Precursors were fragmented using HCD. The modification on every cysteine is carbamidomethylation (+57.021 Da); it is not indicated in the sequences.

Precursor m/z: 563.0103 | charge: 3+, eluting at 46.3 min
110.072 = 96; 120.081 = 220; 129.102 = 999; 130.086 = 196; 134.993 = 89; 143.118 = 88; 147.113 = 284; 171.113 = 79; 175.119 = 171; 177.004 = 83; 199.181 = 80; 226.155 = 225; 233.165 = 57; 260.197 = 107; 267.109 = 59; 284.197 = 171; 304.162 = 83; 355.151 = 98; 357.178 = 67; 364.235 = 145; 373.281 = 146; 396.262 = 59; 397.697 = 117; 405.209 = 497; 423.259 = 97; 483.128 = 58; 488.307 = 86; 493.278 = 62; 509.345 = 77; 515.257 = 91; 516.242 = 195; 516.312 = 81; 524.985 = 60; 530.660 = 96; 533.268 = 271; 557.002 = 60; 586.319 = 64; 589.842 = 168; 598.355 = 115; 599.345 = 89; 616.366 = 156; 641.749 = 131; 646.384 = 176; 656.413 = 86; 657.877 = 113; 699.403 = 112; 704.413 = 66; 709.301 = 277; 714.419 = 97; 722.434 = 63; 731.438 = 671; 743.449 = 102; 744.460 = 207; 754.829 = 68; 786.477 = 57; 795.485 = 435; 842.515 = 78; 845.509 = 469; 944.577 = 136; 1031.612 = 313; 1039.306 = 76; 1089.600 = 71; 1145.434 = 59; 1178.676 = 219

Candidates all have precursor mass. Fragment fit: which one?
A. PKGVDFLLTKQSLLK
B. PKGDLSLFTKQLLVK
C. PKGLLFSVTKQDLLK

C, that is, PKGLLFSVTKQDLLK.

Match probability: 0.99
Assigned peaks: 129.10 y1-H2O; 731.44 y13(2+); 845.51 y7; 795.49 y14(2+); 1031.61 y9; 147.11 y1; 226.16 b2; 120.08 immonium F; 1178.68 y10; 744.46 y6; 130.09 y1-NH3; 646.38 y11(2+); 284.20 int. GLL; 589.84 y10(2+); 616.37 y5; 373.28 y3; 944.58 y8; 598.36 y5-H2O; 657.88 b12(2+); 260.20 y2; 743.45 b7; 423.26 y7(2+); 714.42 b13(2+); 530.66 y14(3+); 599.35 y5-NH3; 143.12 int. GL-CO; 656.41 b6; 488.31 y4; 516.31 y9(2+); 171.11 int. GL; 842.52 b8; 509.35 b5; 357.18 int. QDL; 722.43 y13-H2O(2+); 557.00 parent-H2O(3+); 396.26 b4; 786.48 y14-H2O(2+)